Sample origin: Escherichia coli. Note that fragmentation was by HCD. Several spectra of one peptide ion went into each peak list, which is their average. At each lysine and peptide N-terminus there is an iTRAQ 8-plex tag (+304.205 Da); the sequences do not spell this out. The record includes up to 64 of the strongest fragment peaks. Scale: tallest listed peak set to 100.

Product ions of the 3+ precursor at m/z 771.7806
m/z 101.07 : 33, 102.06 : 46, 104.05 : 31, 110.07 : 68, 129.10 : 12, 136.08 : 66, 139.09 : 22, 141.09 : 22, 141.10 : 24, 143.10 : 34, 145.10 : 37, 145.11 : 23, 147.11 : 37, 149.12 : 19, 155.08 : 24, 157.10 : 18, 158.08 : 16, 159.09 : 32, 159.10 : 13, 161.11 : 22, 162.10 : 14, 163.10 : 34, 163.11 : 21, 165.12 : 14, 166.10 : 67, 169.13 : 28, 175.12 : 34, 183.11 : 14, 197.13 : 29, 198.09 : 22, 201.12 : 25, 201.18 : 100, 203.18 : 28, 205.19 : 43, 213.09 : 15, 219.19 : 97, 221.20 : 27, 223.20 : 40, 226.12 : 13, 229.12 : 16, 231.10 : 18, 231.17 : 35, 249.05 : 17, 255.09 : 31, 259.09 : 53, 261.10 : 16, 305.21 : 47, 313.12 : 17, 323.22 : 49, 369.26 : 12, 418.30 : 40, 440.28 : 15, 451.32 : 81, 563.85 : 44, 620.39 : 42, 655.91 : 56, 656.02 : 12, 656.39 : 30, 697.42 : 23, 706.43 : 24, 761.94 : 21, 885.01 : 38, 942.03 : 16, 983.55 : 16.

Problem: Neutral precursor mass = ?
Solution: 2312.320 Da, obtained as 3 × (m/z − 1.00728).

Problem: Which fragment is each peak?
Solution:
231.17	y2
369.26	b1++
563.85	b4++
620.39	b5++
655.91	b6++
706.43	b7++
885.01	b10++
942.03	b11++
697.42	b7-H2O++
761.94	b8-H2O++
983.55	b12-H2O++
101.07	imm. Q
102.06	imm. E
305.21	cleaved tag

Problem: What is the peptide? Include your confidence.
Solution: KFNQLATEIDNTVVL
P(correct): 0.99

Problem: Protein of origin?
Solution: Thiol peroxidase (tpx, P0A862), residues 67 to 81.

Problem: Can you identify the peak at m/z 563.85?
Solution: For m/z 563.85, the assignment is b4++: the first 4 residues (KFNQ), charge 2+.

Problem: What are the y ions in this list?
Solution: y2.